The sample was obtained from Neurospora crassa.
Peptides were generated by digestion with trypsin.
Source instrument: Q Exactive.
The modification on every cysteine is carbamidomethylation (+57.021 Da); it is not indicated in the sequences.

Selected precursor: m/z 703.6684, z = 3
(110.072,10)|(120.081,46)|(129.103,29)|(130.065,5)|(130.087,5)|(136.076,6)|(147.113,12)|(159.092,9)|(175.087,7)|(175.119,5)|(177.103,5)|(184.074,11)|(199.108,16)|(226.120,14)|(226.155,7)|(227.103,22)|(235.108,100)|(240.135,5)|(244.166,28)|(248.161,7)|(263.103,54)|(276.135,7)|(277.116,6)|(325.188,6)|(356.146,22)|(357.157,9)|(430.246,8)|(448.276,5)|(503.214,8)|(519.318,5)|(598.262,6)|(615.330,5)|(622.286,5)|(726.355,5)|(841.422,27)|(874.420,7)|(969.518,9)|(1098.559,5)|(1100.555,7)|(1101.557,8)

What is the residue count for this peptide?
Number of residues: 17.

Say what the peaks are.
| m/z | ion |
|---|---|
| 147.113 | y1 +K |
| 244.166 | y2 +P |
| 430.246 | y3 +W |
| 615.330 | y5 +GQ |
| 841.422 | y7 +PE |
| 969.518 | y8 +K |
| 1098.559 | y9 +E |
| 874.420 | y14^2 |
| 263.103 | b2 +DF |
| 129.103 | y1-18 |
| 130.087 | y1-17 |
| 226.155 | y2-18 |
| 726.355 | y6-18 |
| 235.108 | a2 |
| 199.108 | internal PE-28 |
| 227.103 | internal PE |
| 356.146 | internal PEE |
| 503.214 | internal PEEF |
| 598.262 | internal PEGQW |
| 120.081 | imm F |
| 159.092 | imm W |

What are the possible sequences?
DFVPEEFFEKPEGQWPK
Estimated probability: 99%

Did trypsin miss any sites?
No site was missed.